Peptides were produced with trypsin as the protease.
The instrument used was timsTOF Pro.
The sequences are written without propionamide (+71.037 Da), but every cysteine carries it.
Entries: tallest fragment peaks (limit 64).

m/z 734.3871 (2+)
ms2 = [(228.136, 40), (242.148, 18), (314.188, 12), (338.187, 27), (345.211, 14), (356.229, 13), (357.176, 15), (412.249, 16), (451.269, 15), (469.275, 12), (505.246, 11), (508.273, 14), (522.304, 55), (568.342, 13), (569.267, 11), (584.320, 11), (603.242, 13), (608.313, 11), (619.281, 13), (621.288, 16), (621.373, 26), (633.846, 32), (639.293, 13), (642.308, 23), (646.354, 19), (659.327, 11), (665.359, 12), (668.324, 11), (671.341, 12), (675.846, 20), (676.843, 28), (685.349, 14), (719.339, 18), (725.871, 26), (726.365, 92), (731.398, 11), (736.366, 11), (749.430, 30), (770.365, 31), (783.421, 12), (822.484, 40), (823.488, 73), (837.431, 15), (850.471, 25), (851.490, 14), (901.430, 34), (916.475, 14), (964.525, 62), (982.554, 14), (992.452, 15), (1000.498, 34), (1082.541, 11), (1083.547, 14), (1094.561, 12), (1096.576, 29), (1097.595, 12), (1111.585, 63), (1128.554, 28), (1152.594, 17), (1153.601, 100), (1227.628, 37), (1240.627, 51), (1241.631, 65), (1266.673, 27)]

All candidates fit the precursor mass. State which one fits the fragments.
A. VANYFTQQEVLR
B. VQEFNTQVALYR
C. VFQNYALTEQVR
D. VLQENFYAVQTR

B, namely VQEFNTQVALYR.

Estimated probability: 99%
Annotated peaks: 228.14 is b_2 | 338.19 is y_2 | 357.18 is b_3 | 451.27 is y_3 | 522.30 is y_4 | 621.37 is y_5 | 675.85 is y_11-H2O²⁺ | 719.34 is b_6 | 725.87 is p-NH3²⁺ | 749.43 is y_6 | 850.47 is y_7 | 964.53 is y_8 | 1094.56 is y_9-NH3 | 1111.59 is y_9 | 1240.63 is y_10 | 1241.63 is y_10 isotope